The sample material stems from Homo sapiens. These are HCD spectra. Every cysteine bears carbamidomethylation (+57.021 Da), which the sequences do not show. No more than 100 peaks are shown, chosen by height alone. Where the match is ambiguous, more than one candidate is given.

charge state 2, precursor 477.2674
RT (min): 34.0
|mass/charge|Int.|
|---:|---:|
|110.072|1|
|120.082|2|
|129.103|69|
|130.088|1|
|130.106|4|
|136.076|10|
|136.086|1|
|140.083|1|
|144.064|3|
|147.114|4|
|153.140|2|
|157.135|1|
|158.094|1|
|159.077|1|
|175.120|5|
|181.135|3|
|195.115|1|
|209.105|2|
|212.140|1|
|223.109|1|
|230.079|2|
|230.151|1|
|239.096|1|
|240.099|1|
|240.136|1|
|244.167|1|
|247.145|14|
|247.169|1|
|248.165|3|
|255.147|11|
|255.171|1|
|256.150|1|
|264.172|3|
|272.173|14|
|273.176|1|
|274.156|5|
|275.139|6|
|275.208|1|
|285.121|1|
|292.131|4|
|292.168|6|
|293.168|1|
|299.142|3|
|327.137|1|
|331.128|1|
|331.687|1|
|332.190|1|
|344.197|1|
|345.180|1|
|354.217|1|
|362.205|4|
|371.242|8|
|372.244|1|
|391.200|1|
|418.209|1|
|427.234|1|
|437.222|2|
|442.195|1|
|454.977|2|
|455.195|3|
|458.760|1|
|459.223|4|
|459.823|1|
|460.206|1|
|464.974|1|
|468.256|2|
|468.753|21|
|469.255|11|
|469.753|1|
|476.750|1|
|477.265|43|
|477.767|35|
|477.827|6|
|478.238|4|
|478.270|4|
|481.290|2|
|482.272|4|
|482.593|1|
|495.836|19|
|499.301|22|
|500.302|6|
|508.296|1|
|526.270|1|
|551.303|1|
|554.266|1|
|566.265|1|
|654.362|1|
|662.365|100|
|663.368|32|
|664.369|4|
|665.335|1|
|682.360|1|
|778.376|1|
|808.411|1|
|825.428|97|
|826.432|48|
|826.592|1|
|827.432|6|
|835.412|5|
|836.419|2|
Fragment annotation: 175.120 y1+ +R, 272.173 y2+ +P, 371.242 y3+ +V, 499.301 y4+ +Q, 662.365 y5+ +Y, 331.687 y5++, 825.428 y6+ +Y, 292.168 b2+ +KY, 682.360 b5+ +YQV, 158.094 y1-NH3+, 255.147 y2-NH3+, 354.217 y3-NH3+, 481.290 y4-H2O+, 482.272 y4-NH3+, 274.156 b2-H2O+, 275.139 b2-NH3+, 437.222 b3-H2O+, 566.265 b4-NH3+, 665.335 b5-NH3+, 264.172 a2+, 427.234 a3+, 654.362 a5+, 468.256 prec-H2O++, 468.753 prec-NH3++, 477.265 prec++, 292.131 internal YQ, 299.142 internal YY-CO, 327.137 internal YY, 391.200 internal YQV, 455.195 internal YYQ, 554.266 internal YYQV, 136.076 immonium Y, 256.150 y2-NH3+ iso1, 273.176 y2+ iso1, 293.168 b2+ iso1, 372.244 y3+ iso1, 469.255 prec-NH3++ iso1, 469.753 prec-NH3++ iso2, 477.767 prec++ iso1, 478.270 prec++ iso2, 500.302 y4+ iso1, 663.368 y5+ iso1, 664.369 y5+ iso2, 826.432 y6+ iso1, 827.432 y6+ iso2
ID: KYYQVPR (confidence 0.99)
Mods: none; Elemental formula: C45H68N12O11; Theoretical neutral mass: 952.5131 Da; Intensity explained: 75%; Measured neutral mass: 952.520 Da